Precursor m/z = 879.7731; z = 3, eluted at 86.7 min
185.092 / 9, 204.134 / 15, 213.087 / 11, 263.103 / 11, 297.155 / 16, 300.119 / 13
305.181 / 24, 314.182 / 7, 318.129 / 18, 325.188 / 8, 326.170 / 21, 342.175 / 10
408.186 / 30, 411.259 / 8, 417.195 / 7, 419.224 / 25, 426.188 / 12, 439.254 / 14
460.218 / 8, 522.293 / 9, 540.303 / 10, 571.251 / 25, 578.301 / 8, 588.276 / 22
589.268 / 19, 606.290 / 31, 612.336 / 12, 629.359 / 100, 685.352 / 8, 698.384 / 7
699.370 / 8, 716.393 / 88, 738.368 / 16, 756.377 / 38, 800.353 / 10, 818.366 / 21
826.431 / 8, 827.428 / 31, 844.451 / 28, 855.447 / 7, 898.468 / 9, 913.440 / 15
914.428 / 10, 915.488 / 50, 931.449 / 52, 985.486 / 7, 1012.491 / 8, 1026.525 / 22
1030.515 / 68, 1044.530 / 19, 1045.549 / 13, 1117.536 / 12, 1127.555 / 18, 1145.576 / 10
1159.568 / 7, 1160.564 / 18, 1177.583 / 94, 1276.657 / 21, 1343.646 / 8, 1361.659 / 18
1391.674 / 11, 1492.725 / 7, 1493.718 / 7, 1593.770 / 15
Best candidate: QGGVTYPDLITTDVFDAQSPLNTGK
Confidence: very strong
Modified residues: none | Chemical formula: C116H181N29O41 | Theoretical neutral mass: 2636.2970 Da | Intensity explained: 79% | Order not shown by the fragments: Q1-V4, T5-Y6, P7-D8, P20-L21, G24-K25
Annotation: 204.134 [y2]; 305.181 [y3]; 419.224 [y4]; 629.359 [y6]; 716.393 [y7]; 844.451 [y8]; 915.488 [y9]; 1030.515 [y10]; 1177.583 [y11]; 1276.657 [y12]; 1391.674 [y13]; 1492.725 [y14]; 1593.770 [y15]; 342.175 [b4]; 606.290 [b6]; 818.366 [b8]; 931.449 [b9]; 1044.530 [b10]; 1145.576 [b11]; 1361.659 [b13]; 612.336 [y6-NH3]; 698.384 [y7-H2O]; 699.370 [y7-NH3]; 827.428 [y8-NH3]; 898.468 [y9-NH3]; 1159.568 [y11-H2O]; 1160.564 [y11-NH3]; 588.276 [b6-H2O]; 800.353 [b8-H2O]; 913.440 [b9-H2O]; 914.428 [b9-NH3]; 1026.525 [b10-H2O]; 1343.646 [b13-H2O]; 314.182 [a4]; 185.092 [int(SP)]; 213.087 [int(PD)]; 263.103 [int(FD)]; 300.119 [int(TTD-H2O)]; 318.129 [int(TTD)]; 325.188 [int(PLN)]; 326.170 [int(PDL)]; 417.195 [int(TTDV)]; 439.254 [int(PDLI)]; 540.303 [int(PDLIT)]; 1493.718 [y14 13C]

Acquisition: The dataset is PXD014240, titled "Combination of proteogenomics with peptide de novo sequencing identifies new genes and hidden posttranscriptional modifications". The specimen is from Sordaria macrospora. The sample: strain: R19027 (wild type); genotype: wild type; genome: PRJNA391581; material: mycelium; time: 7 days; medium: BMM liquid medium; method: trypsin digestion, pH 8. Protease for the digest: trypsin.